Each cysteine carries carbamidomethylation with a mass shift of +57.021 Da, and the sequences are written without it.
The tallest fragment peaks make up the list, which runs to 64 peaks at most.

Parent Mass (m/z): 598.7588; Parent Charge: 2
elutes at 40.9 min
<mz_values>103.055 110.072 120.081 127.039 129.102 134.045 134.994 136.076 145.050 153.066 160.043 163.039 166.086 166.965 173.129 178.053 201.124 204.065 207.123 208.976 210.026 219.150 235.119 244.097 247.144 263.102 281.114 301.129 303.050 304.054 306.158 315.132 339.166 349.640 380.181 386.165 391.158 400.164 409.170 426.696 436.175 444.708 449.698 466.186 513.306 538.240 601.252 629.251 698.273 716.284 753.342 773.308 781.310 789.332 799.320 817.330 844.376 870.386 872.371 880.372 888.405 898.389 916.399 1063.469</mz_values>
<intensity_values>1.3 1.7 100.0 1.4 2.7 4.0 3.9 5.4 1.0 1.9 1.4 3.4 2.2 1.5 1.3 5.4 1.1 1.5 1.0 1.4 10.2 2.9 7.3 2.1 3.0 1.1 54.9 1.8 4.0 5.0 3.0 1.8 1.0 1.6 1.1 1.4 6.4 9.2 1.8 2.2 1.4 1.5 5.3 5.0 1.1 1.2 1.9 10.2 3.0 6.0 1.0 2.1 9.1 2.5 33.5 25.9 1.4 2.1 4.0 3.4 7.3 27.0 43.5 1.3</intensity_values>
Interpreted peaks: imm. H at 110.072, imm. F at 120.081, y1 at 134.045, imm. Y at 136.076, int. TV-CO at 173.129, int. TV at 201.124, a2 at 207.123, int. VF-CO at 219.150, b2 at 235.119, int. VF at 247.144, y2-H2O at 263.102, y2 at 281.114, b3 at 306.158, b5++ at 315.132, b6-H2O++ at 349.640, y3 at 380.181, b7-H2O++ at 400.164, b7++ at 409.170, b8-H2O++ at 449.698, b4 at 466.186, a5 at 601.252, b5 at 629.251, b6-H2O at 698.273, b6 at 716.284, a7 at 789.332, b7-H2O at 799.320, b7 at 817.330, a8 at 888.405, b8-H2O at 898.389, b8 at 916.399, b9 at 1063.469
Putative peptide: PHACYSTVFD
Probability: 0.99
Chemical formula: C53H73N13O17S
Mass error: +5.2 ppm
Matched intensity: 80%
Bonds covered: 8 of 9
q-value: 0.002
Protein match: Albumin (ALB, P02769)
Location: 389-398
Organism: Bos taurus
Precursor neutral mass: 1195.503 Da

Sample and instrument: The sample was taken from Homo sapiens. Recorded for this sample: genotype: CPE knockout. Enzyme field: none; sample not digested. Instrument | Orbitrap Exploris 480.